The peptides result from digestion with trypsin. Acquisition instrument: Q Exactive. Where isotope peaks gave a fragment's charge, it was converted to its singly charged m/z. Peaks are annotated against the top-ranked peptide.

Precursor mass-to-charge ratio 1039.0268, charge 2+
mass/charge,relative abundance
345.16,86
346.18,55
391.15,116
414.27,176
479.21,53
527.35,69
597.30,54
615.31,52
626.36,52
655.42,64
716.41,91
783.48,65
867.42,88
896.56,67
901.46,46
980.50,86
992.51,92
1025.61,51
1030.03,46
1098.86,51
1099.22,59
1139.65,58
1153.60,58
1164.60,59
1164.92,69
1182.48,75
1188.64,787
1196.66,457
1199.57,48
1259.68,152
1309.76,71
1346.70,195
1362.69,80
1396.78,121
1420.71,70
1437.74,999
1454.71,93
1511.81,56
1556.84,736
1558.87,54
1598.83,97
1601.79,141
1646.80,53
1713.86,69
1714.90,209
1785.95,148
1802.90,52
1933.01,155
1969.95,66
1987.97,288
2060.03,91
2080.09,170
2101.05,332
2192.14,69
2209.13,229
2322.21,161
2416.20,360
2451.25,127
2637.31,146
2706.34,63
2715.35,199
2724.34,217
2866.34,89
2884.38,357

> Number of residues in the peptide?
19 residues in total.

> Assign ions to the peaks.
b3-H2O: 346.18
y4: 414.27
b4: 479.21
y5: 527.35
y6: 655.42
y7: 783.48
y8: 896.56
y9: 1025.61
p-H2O^2: 1030.03
y10: 1139.65
y11: 1196.66
y12: 1309.76
y13: 1396.78
y14: 1511.81
y15: 1598.83
y16: 1713.86

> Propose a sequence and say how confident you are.
1. YTVDSDSLGNELQQLGLPK - confident, 99%

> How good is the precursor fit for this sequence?
Referenced to the computed m/z of 1039.0260, the error is +0.7 ppm.

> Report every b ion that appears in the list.
b4.

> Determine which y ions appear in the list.
y4, y5, y6, y7, y8, y9, y10, y11, y12, y13, y14, y15 and y16.

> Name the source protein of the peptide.
COMM domain-containing protein (NEMVEDRAFT_v1g158694, A7RHE2), residues 82 to 100.